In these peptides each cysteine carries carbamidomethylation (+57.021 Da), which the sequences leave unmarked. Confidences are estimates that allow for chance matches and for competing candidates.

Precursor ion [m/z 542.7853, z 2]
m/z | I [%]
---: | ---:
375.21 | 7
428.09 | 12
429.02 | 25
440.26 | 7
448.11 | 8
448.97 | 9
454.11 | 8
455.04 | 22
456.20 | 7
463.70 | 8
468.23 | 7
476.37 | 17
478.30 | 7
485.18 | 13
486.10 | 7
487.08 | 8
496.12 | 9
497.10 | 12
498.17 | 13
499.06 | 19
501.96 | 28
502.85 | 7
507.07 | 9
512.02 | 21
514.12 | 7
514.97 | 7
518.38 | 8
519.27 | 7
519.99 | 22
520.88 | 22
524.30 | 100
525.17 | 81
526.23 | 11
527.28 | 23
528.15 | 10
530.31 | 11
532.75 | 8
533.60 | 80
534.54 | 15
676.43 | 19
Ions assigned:
375.21  y3 +ISR
476.37  y4 +T
676.43  y6 +SL
496.12  b5
478.30  b5-H2O
468.23  a5
533.60  p-H2O++
Possible identities:
* GTSYSLTISR (confident, 99%)
Formula: C46H77N13O17 | Mass error: +0.0 ppm | Explained intensity: 20% | Bond coverage: 4 of 9 | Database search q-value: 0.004 | Neutral mass: 1083.556 Da

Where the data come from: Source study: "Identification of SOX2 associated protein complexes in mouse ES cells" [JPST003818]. Species: Mus musculus. Whole-cell extracts; tandem affinity purification with anti-Flag M2 then anti-HA agarose; SDS-PAGE with silver staining; band excision; LC-MS/MS on LTQ Orbitrap Velos Pro. Sample details: strain: E14 embryonic stem cells; material: whole-cell extract; genotype: stable expression of Flag-HA-tagged SOX2; treatment: pull-down bait: Flag-HA-SOX2; extract: tandem affinity purification (anti-Flag M2, anti-HA), SDS-PAGE gel band. Peptides were produced with trypsin as the protease. Measurements were performed with LTQ Orbitrap Velos Pro as the instrument. Fragments were measured at unit resolution, so match them within 0.5 m/z.